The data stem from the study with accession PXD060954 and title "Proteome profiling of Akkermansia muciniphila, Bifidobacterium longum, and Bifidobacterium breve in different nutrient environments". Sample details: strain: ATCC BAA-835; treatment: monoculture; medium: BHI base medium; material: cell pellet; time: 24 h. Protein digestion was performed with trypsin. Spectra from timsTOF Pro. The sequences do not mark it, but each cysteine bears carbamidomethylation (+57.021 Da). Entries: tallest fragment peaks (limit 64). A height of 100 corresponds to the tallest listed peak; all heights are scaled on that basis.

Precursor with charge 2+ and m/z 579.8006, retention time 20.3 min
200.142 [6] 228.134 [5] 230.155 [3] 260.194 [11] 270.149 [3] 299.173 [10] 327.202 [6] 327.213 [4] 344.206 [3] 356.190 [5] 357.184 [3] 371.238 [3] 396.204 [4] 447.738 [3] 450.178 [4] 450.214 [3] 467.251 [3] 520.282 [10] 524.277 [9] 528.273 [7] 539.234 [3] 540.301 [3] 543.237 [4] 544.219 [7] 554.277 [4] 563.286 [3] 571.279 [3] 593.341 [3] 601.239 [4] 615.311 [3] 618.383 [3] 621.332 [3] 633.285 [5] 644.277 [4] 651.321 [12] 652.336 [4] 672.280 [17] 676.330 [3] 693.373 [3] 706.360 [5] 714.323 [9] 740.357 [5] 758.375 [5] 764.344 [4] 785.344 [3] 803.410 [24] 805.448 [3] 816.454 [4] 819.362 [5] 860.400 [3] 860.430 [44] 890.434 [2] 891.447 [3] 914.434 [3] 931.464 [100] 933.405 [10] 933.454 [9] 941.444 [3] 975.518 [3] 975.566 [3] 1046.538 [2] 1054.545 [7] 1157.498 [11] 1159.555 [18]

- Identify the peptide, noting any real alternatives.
  NIAGPWMELK (99%)

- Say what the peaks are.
  260.194,y2
520.282,y4
706.360,y5
803.410,y6
860.430,y7
931.464,y8
228.134,b2
299.173,b3
356.190,b4
914.434,y8-NH3
200.142,a2
571.279,precursor-NH3++
544.219,int. PWME

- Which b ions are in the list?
  b2, b3 and b4.

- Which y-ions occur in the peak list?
  y2, y4, y5, y6, y7 and y8.